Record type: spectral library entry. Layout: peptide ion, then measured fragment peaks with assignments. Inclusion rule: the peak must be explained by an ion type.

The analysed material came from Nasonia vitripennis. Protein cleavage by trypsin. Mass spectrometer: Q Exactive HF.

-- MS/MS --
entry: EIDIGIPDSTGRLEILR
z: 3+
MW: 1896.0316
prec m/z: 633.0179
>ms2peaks
m/z 1239.667 intensiteit 4 y11-NH3
m/z 1142.617 intensiteit 2 y10-NH3
m/z 827.958 intensiteit 49 y15(2+)
m/z 770.444 intensiteit 26 y14(2+)
m/z 713.902 intensiteit 100 y13(2+)
m/z 685.393 intensiteit 11 y12(2+)
m/z 628.850 intensiteit 92 y11(2+)
m/z 620.340 intensiteit 8 y11-NH3(2+)
m/z 528.262 intensiteit 4 b5
m/z 522.810 intensiteit 35 y9(2+)
m/z 510.255 intensiteit 12 b5-H2O
m/z 453.233 intensiteit 7 b4-H2O
m/z 401.285 intensiteit 4 y3
m/z 358.160 intensiteit 10 b3
m/z 340.150 intensiteit 21 b3-H2O
m/z 286.139 intensiteit 7 internal-DIG
m/z 243.133 intensiteit 6 b2
m/z 229.118 intensiteit 5 internal-ID
m/z 225.123 intensiteit 13 b2-H2O
m/z 215.139 intensiteit 44 a2
m/z 201.123 intensiteit 10 internal-ID-CO
m/z 175.119 intensiteit 12 y1
How sure: 0.99